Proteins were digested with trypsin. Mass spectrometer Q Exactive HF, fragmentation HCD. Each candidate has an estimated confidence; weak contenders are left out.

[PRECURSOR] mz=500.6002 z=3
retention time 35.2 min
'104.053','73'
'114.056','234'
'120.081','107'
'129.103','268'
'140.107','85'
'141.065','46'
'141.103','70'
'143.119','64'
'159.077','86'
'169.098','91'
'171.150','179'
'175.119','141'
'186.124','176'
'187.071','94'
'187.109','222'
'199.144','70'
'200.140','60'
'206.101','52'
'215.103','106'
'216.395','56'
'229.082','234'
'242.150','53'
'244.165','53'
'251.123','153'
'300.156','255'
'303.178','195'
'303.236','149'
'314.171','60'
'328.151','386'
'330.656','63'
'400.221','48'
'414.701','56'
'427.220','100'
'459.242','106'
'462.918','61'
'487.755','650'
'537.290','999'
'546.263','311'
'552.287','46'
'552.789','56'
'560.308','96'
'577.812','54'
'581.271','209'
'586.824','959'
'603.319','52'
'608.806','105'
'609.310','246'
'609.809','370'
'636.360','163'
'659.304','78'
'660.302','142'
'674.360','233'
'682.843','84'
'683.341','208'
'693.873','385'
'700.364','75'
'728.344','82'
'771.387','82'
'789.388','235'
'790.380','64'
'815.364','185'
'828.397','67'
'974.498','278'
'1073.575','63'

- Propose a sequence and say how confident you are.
  [+42.0106]-ADVVVGKDKGGEQR
Confidence: very strong
Lower-ranked matches: none found

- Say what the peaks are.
  114.056 → b1
159.077 → internal GE-CO
171.150 → internal VV-CO
175.119 → y1
186.124 → internal GK
187.071 → internal GE
187.109 → internal DV-CO
199.144 → internal VV
215.103 → internal DV
229.082 → b2
300.156 → a3
303.178 → y2
314.171 → internal DVV
328.151 → b3
400.221 → internal VGKD
427.220 → b4
459.242 → y8(2+)
462.918 → y13(3+)
487.755 → y9(2+)
537.290 → y10(2+)
546.263 → y5
586.824 → y11(2+)
636.360 → y12(2+)
674.360 → y6
693.873 → y13(2+)
789.388 → y7
974.498 → y9
1073.575 → y10